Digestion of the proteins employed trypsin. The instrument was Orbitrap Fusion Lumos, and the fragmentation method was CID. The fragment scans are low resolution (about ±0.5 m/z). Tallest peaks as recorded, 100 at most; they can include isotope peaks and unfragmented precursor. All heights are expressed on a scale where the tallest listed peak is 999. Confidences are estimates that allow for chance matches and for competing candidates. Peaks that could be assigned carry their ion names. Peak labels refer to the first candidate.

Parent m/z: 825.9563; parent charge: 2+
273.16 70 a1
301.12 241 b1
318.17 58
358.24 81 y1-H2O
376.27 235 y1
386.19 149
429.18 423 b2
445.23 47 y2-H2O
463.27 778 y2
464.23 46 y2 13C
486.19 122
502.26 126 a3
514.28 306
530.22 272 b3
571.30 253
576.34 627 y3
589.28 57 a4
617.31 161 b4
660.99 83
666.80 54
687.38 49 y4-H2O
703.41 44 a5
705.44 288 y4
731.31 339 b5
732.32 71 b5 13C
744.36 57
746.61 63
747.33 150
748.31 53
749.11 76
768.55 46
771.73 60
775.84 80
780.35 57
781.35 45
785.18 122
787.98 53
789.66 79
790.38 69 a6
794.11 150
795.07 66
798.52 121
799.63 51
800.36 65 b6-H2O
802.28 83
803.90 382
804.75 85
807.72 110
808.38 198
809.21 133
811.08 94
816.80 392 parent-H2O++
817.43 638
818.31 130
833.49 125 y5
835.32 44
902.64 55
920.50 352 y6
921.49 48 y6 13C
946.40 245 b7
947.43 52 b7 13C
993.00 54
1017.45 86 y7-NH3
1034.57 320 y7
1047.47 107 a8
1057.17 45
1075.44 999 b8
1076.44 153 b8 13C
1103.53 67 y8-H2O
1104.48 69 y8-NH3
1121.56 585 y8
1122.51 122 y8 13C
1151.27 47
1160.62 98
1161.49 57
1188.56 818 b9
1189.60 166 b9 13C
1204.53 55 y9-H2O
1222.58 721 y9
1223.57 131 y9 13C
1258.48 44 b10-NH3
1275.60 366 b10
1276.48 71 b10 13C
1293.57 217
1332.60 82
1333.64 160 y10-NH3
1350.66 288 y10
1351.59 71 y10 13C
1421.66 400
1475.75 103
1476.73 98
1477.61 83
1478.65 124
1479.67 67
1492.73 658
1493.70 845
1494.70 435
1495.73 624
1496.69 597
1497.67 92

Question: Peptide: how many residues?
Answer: 11 residues long.

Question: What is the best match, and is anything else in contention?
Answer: (+229.16)-AQTSNSQEISK(+229.16) (very strong)

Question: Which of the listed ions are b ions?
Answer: b1, b2, b3, b4, b5, b7, b8, b9 and b10.

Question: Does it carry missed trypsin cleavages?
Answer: No missed cleavages.

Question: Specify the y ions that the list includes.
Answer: y1, y2, y3, y4, y5, y6, y7, y8, y9 and y10.

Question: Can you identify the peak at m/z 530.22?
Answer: The signal at m/z 530.22 corresponds to b3, namely the first 3 residues (AQT), charge 1+.